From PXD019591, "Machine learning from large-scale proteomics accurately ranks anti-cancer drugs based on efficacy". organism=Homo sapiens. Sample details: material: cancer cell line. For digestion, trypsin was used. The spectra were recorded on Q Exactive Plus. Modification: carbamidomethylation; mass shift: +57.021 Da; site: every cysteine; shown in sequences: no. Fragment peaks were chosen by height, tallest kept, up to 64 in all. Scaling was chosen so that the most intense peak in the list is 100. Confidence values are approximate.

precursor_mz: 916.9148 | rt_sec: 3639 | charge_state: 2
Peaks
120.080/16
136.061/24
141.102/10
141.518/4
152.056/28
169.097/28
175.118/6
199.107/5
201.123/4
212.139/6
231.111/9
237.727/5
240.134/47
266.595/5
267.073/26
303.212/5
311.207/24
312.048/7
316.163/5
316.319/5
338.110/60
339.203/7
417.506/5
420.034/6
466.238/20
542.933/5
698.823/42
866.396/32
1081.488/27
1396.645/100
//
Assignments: y1 +R at 175.118, y4 +YGA at 466.238, y8 at 866.396, y10 +SQ at 1081.488, y13 +PAF at 1396.645, y13++ at 698.823, b2 +S[+79.9663]V at 267.073, b3 +A at 338.110, b2-H3PO4 at 169.097, b3-H3PO4 at 240.134, b4-H3PO4 at 339.203, int. PAF at 316.163, Imm-F at 120.080
Suggested sequence: S[+79.9663]VAVPAFSQGLDDYGAR
Reliability: very likely, 90%
Elemental formula: C77H118N21O29P
Order not shown by the fragments: S1-V2, P5-F7, S8-Q9, G10-D13, Y14-A16